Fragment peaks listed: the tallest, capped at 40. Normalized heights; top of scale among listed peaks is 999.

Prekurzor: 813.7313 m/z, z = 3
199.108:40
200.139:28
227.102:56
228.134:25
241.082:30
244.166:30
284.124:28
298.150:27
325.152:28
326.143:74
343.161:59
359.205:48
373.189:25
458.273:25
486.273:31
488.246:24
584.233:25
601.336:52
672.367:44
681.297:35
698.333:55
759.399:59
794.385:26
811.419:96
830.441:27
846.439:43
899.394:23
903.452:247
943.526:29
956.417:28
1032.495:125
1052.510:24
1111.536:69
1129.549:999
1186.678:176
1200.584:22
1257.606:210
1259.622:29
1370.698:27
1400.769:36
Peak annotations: int(EP-CO) (199.108), int(EP) (227.102), b(2)-H2O (241.082), int(PEG) (284.124), y(3) (359.205), int(PFAG) (373.189), int(PFAGL) (486.273), y(4) (488.246), b(5) (584.233), y(5) (601.336), y(6) (672.367), b(6) (681.297), y(7) (759.399), y(8) (846.439), b(8) (899.394), y(9) (903.452), b(9) (956.417), y(10) (1032.495), y(11)-H2O (1111.536), y(11) (1129.549), y(12) (1200.584), y(13) (1257.606), y(14) (1370.698)
Candidate: (+42.01)-SEPNNPFAGLIGAPEGSSAIESPR (prob. 99%)
Formula: C105H163N29O38
Calculated monoisotopic mass: 2438.1714 Da
Precursor mass error: +0.3 ppm
Matched intensity: 74%
Taxon: Trichoplusia ni
Neutral mass: 2438.172 Da

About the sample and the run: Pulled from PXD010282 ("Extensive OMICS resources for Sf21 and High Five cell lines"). Organisms in this study: Spodoptera frugiperda and Trichoplusia ni. The sample: strain: High Five; material: cells; extract: tryptic peptides, high pH reversed-phase prefractionated; method: MaxQuant Andromeda peak list, HCD FTMS. Digested with trypsin. The peak lists were processed by MaxQuant, which moves fragments of known charge to their 1+ m/z.